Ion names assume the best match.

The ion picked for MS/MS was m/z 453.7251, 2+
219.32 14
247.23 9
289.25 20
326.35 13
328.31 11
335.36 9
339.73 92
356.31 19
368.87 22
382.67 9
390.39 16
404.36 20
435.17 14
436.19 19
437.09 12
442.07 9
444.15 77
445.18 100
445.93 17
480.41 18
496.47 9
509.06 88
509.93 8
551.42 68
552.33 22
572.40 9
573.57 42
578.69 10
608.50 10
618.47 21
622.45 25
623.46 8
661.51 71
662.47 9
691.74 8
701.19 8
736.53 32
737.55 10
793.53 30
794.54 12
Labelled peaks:
289.25	y2
328.31	a4
356.31	b4
368.87	y6²⁺
404.36	y3
445.18	parent-H2O²⁺
551.42	y4
552.33	y4 M+1
618.47	b6
622.45	y5
623.46	y5 M+1
736.53	y6
737.55	y6 M+1
793.53	y7
794.54	y7 M+1
Best hit: IGNAFDNR (confidence 99%)
Mods: none | Molecular formula: C38H59N13O13 | Calculated mass: 905.4355 Da | Mass error: +0.1 ppm | Backbone bonds with an ion: 6 of 7 | Source protein: Mitogen-activated protein kinase (MPK4-2, D8RZE3) | Neutral mass: 905.436 Da | Order not shown by the fragments: N7-R8

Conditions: The sample analysed here came from Selaginella moellendorffii. Conditions of this sample: run type: fraction series; material: green tissue; extract: native protein extract, size exclusion chromatography; fraction: SEC fraction 20. The proteins had been digested by trypsin. The measurements were made on Orbitrap Fusion Lumos. MS2 resolution: low (0.5 m/z tolerance).